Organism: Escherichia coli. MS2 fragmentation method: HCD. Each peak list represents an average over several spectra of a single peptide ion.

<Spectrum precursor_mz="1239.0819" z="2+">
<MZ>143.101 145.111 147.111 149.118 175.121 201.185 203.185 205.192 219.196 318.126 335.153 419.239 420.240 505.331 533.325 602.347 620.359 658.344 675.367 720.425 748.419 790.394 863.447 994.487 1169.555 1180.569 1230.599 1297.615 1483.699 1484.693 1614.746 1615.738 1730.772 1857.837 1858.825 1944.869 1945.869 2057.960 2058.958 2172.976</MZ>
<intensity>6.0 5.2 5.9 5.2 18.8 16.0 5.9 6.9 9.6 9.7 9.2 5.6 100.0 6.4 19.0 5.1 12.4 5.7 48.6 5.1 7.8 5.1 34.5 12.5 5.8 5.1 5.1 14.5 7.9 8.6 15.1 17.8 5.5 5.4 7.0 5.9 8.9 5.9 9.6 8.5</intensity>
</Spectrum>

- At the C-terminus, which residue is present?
  Arginine, i.e. R.

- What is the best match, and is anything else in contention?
  [iTRAQ8plex]-DLSGADMWGATMFDQLVC[Carbamidomethyl]R - almost certain, 99%

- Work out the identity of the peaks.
  y1 (175.121), y2-NH3 (318.126), y2 (335.153), b1 (420.240), a2 (505.331), b2 (533.325), b3-H2O (602.347), b3 (620.359), y5-NH3 (658.344), y5 (675.367), a5 (720.425), b5 (748.419), y6 (790.394), b6 (863.447), b7 (994.487), y9 (1169.555), b8 (1180.569), prec-NH3^2 (1230.599), y11 (1297.615), y12 (1483.699), y12+i (1484.693), y13 (1614.746), y13+i (1615.738), y16 (1857.837), y16+i (1858.825), y17 (1944.869), y17+i (1945.869), y18 (2057.960), y18+i (2058.958)

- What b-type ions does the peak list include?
  b1, b2, b3, b5, b6, b7 and b8.

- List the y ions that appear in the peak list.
  y1, y2, y5, y6, y9, y11, y12, y13, y16, y17 and y18.